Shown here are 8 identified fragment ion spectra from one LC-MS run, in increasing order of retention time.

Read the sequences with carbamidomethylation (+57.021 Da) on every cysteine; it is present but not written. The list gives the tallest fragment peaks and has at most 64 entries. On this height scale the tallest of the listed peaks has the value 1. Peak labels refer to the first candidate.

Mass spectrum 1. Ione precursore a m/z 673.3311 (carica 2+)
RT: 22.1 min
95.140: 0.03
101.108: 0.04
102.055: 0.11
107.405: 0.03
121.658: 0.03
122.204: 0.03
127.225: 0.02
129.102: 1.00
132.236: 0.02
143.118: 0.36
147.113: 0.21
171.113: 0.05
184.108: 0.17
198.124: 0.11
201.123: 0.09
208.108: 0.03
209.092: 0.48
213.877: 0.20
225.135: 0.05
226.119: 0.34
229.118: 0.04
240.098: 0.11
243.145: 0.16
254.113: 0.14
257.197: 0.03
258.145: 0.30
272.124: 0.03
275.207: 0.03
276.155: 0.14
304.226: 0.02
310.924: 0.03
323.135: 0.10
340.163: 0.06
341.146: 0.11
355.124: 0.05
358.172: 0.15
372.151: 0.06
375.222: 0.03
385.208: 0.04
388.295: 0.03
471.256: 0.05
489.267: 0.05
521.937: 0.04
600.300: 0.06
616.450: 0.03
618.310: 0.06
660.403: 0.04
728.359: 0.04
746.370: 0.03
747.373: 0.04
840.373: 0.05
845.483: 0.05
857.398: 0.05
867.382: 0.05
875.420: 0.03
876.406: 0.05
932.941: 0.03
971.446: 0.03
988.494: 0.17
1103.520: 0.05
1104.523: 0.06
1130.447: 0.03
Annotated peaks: 147.113 y1 +K, 276.155 y2 +E, 375.222 y3 +V, 489.267 y4 +N, 618.310 y5 +E, 746.370 y6 +Q, 875.420 y7 +E, 988.494 y8 +L, 1103.520 y9 +D, 243.145 b2 +NK, 358.172 b3 +D, 471.256 b4 +L, 600.300 b5 +E, 728.359 b6 +Q, 857.398 b7 +E, 971.446 b8 +N, 129.102 y1-H2O, 258.145 y2-H2O, 225.135 b2-H2O, 226.119 b2-NH3, 340.163 b3-H2O, 341.146 b3-NH3, 840.373 b7-NH3, 372.151 QEN internal, 101.108 imm(K), 102.055 imm(E), 1104.523 y9 M+1
Candidate peptides:
#1 NKDLEQENVEK, probability 99%

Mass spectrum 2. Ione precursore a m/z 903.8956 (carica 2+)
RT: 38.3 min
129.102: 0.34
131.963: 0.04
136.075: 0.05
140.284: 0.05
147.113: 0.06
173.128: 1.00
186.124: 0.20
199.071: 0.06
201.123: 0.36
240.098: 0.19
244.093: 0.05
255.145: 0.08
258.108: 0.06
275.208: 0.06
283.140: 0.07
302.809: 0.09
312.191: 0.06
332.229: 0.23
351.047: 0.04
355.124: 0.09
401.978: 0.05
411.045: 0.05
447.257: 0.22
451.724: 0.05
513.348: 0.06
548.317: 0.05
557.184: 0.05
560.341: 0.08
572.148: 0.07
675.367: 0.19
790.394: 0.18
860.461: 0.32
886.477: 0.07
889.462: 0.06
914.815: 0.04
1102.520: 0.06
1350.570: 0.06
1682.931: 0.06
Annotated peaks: 147.113 y1 +K, 275.208 y2 +K, 332.229 y3 +G, 447.257 y4 +D, 560.341 y5 +I, 675.367 y6 +D, 790.394 y7 +D, 889.462 y8 +V, 201.123 b2 +SI, 129.102 y1-H2O, 173.128 a2, 186.124 GK internal, 240.098 EQ-H2O internal, 244.093 QD internal, 258.108 EQ internal
Candidate peptides:
#1 SIEQDDDDVDDIDGKK, probability 99%

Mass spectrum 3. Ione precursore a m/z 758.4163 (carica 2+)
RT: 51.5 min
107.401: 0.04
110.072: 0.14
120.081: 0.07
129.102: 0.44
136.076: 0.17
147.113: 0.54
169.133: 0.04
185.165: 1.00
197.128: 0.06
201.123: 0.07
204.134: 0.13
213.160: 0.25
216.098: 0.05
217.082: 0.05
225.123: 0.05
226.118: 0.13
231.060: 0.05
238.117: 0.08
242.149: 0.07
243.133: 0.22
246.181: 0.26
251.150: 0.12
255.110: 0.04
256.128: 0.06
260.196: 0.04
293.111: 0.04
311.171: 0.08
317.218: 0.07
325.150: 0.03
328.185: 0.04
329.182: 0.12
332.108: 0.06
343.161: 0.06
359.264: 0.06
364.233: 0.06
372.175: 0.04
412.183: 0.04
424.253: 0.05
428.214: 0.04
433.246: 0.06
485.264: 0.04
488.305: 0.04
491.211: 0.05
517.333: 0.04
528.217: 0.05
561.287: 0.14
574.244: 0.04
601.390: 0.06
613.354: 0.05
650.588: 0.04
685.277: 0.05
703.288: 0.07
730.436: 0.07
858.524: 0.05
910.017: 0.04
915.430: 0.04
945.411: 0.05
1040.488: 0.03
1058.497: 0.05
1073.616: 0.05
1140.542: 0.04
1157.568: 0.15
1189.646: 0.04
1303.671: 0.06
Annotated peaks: 147.113 y1 +K, 246.181 y2 +V, 359.264 y3 +L, 488.305 y4 +E, 601.390 y5 +L, 730.436 y6 +E, 858.524 y7 +K, 1073.616 y9 +TN, 1303.671 y11 +DD, 213.160 b2 +LV, 328.185 b3 +D, 915.430 b8, 1157.568 b10 +LE, 129.102 y1-H2O, 1140.542 b10-NH3, 185.165 a2, 216.098 TN internal, 217.082 DT internal, 225.123 EL-H2O internal, 231.060 DD internal, 243.133 EL internal, 332.108 DDT internal, 372.175 ELE internal
Candidate peptides:
#1 LVDDTNKELELVK, probability 99%

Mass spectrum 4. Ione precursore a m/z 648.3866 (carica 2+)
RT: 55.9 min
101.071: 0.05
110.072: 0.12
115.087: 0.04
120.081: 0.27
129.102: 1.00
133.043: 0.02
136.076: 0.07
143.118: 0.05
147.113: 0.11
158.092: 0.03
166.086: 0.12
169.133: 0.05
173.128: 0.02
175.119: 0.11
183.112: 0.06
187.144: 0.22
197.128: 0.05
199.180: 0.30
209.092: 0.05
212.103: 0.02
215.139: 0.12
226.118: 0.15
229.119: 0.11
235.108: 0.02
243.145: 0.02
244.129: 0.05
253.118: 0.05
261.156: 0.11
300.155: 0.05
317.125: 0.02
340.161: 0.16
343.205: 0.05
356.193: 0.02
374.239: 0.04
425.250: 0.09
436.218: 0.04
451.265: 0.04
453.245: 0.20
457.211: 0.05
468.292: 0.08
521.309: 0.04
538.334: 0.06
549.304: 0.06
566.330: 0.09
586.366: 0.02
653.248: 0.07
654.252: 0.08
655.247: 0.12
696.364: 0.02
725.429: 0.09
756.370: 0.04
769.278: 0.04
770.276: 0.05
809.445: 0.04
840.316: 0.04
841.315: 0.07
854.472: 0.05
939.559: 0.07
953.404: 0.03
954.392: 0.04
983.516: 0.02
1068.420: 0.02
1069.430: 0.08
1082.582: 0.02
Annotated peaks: 147.113 y1 +K, 261.156 y2 +N, 374.239 y3 +I, 939.559 y8, 229.119 b2 +DL, 696.364 b6, 809.445 b7 +L, 129.102 y1-H2O, 243.145 y2-H2O, 244.129 y2-NH3, 566.330 b10-H2O++, 101.071 imm(Q)
Candidate peptides:
#1 DLKPQNLLINK, probability 90%

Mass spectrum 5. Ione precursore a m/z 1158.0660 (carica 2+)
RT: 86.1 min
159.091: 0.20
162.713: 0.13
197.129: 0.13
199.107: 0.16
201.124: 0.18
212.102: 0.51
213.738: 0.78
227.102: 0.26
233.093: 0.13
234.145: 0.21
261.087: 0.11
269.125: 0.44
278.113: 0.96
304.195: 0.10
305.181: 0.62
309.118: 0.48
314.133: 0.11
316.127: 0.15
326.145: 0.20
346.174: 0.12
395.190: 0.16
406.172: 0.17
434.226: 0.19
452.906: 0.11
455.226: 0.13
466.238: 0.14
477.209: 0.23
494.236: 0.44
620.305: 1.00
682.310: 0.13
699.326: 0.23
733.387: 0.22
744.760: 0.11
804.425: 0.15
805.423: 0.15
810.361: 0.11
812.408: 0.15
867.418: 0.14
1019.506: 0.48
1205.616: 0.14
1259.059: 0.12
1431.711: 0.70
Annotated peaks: 234.145 y2 +SK, 305.181 y3 +A, 434.226 y4 +E, 620.305 y5 +W, 733.387 y6 +I, 804.425 y7 +A, 1019.506 y9 +TN, 1205.616 y11 +SV, 1431.711 y13 +PE, 278.113 b2 +YN, 261.087 b2-NH3, 199.107 PE-CO internal, 201.124 VT internal, 212.102 PN internal, 227.102 PE internal, 269.125 PNG internal, 314.133 PES internal, 316.127 WE internal, 326.145 PNGG internal, 395.190 PAPE internal, 494.236 PNGGPA internal, 159.091 imm(W), 805.423 y7 M+1
Candidate peptides:
#1 YNLPNGGPAPESVTNAIWEASK, probability 90%

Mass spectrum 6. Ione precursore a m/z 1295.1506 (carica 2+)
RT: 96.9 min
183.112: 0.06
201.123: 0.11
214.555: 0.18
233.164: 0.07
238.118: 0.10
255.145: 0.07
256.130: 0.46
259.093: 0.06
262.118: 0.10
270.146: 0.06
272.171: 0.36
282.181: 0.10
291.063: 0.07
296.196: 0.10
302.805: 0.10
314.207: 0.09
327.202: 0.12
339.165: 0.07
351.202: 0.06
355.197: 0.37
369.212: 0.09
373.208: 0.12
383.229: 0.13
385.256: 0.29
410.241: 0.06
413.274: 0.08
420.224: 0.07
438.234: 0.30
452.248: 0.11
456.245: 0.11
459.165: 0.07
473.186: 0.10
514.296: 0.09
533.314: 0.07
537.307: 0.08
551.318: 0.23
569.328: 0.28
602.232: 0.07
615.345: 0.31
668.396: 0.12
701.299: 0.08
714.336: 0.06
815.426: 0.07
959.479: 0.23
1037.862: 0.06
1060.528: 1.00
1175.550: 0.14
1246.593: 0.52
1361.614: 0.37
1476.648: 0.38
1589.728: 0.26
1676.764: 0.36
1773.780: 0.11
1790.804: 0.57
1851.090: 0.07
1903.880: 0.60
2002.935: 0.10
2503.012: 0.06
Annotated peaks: 272.171 y2 +PR, 385.256 y3 +L, 514.296 y4 +E, 615.345 y5 +T, 815.426 y7 +AE, 959.479 y9 +GS, 1060.528 y10 +T, 1175.550 y11 +D, 1246.593 y12 +A, 1361.614 y13 +D, 1476.648 y14 +D, 1589.728 y15 +I, 1676.764 y16 +S, 1790.804 y17 +N, 1903.880 y18 +L, 2002.935 y19 +V, 373.208 b4, 255.145 y2-NH3, 1773.780 y17-NH3, 256.130 b3-H2O, 355.197 b4-H2O, 569.328 b6-H2O, 668.396 b7-H2O, 183.112 TV-H2O internal, 201.123 TV internal, 296.196 VIT-H2O internal, 314.207 VIT internal, 327.202 VLN internal, 413.274 VITV internal
Candidate peptides:
#1 VSSVITVLNSIDDADTGSAETELPR, probability 99%

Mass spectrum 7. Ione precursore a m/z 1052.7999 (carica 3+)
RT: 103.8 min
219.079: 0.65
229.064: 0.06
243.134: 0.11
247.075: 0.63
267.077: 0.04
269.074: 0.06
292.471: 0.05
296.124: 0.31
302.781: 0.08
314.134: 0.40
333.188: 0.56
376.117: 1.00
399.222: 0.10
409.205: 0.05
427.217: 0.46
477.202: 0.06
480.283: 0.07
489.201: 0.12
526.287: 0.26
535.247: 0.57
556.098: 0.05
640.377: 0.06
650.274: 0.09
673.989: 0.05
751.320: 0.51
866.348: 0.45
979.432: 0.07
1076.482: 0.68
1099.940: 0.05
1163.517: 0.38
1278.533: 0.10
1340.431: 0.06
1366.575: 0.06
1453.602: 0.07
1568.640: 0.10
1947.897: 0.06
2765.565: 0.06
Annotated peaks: 333.188 y3 +ASR, 535.247 y5 +SD, 650.274 y6 +D, 751.320 y7 +T, 866.348 y8 +D, 979.432 y9 +L, 1076.482 y10 +P, 1163.517 y11 +S, 1278.533 y12 +D, 247.075 b2 +DM, 376.117 b3 +E, 489.201 b4 +L, 229.064 b2-H2O, 219.079 a2, 243.134 EL internal, 296.124 PSE-H2O internal, 314.134 PSE internal, 427.217 PSEL internal, 526.287 PSELV internal
Candidate peptides:
#1 DMELYPSELVLNGQDSSDSPLDTDSDASR, probability 90%

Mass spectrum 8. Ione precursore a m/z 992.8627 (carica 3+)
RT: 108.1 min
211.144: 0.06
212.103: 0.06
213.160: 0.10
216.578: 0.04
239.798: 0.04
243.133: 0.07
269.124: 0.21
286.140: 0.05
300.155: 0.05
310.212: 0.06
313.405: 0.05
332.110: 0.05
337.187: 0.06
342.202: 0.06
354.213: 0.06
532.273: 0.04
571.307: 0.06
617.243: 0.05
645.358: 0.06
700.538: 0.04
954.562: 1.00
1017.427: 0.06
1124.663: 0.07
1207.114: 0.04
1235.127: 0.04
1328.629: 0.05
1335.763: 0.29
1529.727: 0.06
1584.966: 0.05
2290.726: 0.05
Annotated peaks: 532.273 y4, 645.358 y5 +I, 954.562 y8 +PLV, 1124.663 y10 +GI, 1335.763 y12 +PN, 213.160 b2 +VL, 342.202 b3 +E, 211.144 IP internal, 212.103 PN internal, 243.133 LE internal, 269.124 PNG internal, 300.155 LEG internal, 310.212 PLV internal, 332.110 SDE internal
Candidate peptides:
#1 VLEGISDEDIKDVDIPNGIPLVIELDR, probability 90%

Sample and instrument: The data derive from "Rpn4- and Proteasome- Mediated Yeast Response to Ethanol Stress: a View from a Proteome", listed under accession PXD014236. Source organism: Saccharomyces cerevisiae. Baker's yeast strains (wild type, RPN4 deletion, and reduced-proteasome PRE1 promoter mutant) were exposed briefly to ethanol. The proteomes were compared to see how the ubiquitin-proteasome system and Rpn4 shape the ethanol stress response. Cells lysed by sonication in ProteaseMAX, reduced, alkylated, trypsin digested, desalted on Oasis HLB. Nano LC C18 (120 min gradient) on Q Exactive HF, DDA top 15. Conditions of this sample: medium: YPD. Enzyme used for proteolysis: trypsin. The peptides were measured on Q Exactive HF.